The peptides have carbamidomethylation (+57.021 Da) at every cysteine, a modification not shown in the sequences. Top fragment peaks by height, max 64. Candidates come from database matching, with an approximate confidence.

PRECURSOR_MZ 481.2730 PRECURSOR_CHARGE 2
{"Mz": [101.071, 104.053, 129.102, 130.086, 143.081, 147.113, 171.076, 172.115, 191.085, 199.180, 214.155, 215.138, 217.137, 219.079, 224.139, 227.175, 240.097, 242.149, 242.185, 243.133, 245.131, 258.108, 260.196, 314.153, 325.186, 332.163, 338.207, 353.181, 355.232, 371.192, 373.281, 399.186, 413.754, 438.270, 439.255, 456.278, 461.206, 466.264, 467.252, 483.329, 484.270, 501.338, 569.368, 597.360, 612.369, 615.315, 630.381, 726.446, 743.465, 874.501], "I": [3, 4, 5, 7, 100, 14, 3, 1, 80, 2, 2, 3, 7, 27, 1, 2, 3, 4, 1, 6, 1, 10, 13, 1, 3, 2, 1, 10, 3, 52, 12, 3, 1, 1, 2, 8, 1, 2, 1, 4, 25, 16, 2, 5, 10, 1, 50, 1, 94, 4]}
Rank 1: SMIEQLIK
Certainty: very high, 99%
Modifications: none
Chemical formula: C42H76N10O13S
Precursor error: +0.0 ppm
Share of listed intensity explained: 74%
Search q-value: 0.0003
Measured neutral mass: 960.531 Da
Peak identities:
y1 147.113
y2 260.196
y3 373.281
y4 501.338
y5 630.381
y6 743.465
y7 874.501
b2 219.079
b3 332.163
b4 461.206
y1-H2O 129.102
y1-NH3 130.086
y2-H2O 242.185
y4-H2O 483.329
y5-H2O 612.369
b3-H2O 314.153
a2 191.085
internal LI-CO 199.180
internal QL-CO 214.155
internal IE-CO 215.138
internal MI-CO 217.137
internal LI 227.175
internal EQ-H2O 240.097
internal QL 242.149
internal IE 243.133
internal MI 245.131
internal EQ 258.108
internal IEQ-H2O 353.181
internal QLI 355.232
internal IEQ 371.192
Q immonium 101.071
M immonium 104.053

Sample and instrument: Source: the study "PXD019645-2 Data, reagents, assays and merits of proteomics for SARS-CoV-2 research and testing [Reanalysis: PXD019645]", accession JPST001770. Proteolysis was carried out with trypsin. Run on Orbitrap Fusion Lumos.